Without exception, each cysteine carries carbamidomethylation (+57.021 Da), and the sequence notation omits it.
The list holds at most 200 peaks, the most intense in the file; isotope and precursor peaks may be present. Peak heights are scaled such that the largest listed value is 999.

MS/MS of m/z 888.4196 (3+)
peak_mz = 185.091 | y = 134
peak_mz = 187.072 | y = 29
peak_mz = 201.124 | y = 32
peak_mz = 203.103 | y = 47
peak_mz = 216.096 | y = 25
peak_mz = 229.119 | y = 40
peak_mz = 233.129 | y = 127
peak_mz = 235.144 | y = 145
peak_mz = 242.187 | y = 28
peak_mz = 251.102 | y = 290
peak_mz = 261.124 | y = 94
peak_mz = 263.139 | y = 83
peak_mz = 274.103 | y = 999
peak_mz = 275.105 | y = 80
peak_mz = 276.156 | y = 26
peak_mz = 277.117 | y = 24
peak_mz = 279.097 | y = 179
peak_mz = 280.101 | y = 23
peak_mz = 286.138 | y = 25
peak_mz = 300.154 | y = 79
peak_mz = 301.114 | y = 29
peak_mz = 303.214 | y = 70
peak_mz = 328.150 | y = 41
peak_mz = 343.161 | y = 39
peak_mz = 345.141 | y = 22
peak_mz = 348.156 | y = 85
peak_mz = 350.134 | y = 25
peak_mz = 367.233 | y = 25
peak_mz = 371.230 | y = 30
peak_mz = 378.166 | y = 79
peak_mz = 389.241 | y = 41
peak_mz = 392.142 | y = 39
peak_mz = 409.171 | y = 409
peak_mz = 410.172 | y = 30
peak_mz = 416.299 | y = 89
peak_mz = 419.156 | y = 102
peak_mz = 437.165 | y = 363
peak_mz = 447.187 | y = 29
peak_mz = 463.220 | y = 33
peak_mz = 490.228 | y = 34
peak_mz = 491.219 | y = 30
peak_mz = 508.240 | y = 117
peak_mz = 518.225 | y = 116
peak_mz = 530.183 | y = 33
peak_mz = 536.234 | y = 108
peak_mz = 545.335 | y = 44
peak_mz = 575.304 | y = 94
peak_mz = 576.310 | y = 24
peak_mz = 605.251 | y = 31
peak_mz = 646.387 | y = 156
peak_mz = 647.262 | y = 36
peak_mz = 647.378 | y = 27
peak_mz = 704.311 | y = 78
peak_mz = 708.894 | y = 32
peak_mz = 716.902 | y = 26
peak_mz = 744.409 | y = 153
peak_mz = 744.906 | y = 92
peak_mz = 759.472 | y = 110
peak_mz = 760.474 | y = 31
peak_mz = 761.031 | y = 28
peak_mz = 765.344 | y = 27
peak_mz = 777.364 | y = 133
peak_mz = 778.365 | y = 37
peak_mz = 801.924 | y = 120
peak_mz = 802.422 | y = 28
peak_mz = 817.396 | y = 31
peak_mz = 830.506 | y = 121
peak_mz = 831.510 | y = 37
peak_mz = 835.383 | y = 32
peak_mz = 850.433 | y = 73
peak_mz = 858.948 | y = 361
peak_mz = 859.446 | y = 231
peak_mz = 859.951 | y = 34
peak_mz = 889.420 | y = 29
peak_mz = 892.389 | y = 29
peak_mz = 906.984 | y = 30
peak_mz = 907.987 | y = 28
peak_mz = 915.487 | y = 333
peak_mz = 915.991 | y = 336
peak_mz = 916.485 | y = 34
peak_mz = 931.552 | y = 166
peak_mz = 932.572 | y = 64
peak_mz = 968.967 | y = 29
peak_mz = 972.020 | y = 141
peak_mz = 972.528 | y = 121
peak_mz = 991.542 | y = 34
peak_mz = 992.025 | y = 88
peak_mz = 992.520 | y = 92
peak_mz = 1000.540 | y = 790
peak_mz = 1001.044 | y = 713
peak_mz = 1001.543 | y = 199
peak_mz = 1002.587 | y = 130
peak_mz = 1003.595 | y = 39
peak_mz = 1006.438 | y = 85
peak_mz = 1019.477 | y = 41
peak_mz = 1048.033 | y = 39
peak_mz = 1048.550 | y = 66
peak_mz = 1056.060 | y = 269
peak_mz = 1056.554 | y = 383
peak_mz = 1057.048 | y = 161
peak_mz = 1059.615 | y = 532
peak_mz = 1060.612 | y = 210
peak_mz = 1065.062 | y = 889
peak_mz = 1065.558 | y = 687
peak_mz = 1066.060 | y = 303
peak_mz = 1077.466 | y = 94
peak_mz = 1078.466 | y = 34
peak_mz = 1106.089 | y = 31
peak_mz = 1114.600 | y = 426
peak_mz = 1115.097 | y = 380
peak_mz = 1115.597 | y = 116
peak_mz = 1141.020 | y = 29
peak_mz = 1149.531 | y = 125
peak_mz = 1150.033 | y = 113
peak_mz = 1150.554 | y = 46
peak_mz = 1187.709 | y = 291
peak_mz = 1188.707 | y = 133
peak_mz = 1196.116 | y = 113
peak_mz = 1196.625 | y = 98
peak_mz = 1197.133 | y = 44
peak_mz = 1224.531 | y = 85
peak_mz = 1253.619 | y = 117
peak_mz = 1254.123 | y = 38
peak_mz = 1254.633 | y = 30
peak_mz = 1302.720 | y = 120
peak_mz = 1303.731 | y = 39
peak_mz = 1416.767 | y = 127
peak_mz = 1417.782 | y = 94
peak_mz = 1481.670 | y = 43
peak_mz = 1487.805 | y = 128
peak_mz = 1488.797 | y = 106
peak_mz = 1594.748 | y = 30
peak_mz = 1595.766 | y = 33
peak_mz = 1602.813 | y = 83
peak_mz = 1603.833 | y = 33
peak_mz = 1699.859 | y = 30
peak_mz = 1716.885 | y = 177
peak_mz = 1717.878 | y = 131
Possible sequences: {"TTYPYTNEVLKEFANN[Deamidated]SDADLEK": "fairly confident, 85%"}
Modifications: deamidation on N16
Formula: C117H175N27O44
Theoretical neutral mass: 2662.2286 Da
Precursor error: +3.1 ppm
Share of listed intensity explained: 8%
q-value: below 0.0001
Protein match: NAD-dependent succinate-semialdehyde dehydrogenase (IGS65_007430, A0AAX1K196)
Taxon: Streptococcus mutans
Order taken from the database: N7-V9, K11-E12, S17-D18, A19-D20, E22-K23
Explained peaks:
ion	m/z
b2-H2O	185.091
b2	203.103
y2	276.156
b3-H2O	348.156
y3-H2O	371.230
y3	389.241
b4	463.220
y5	575.304
y5 isotope	576.310
y7	777.364
y7 isotope	778.365
y8	892.389
y17++	968.967
y9	1006.438
y18++	1019.477
y10	1077.466
y10 isotope	1078.466
y20-NH3++	1141.020
y20++	1149.531
y20++ isotope	1150.033
y11	1224.531
y13	1481.670
y14	1594.748

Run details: The sample under study is from Streptococcus mutans serotype C. Recorded for this sample: material: cytoplasmic membrane; medium: Terleckyj defined medium; genotype: sfp deletion. Proteolysis: trypsin. Measured on Q Exactive HF.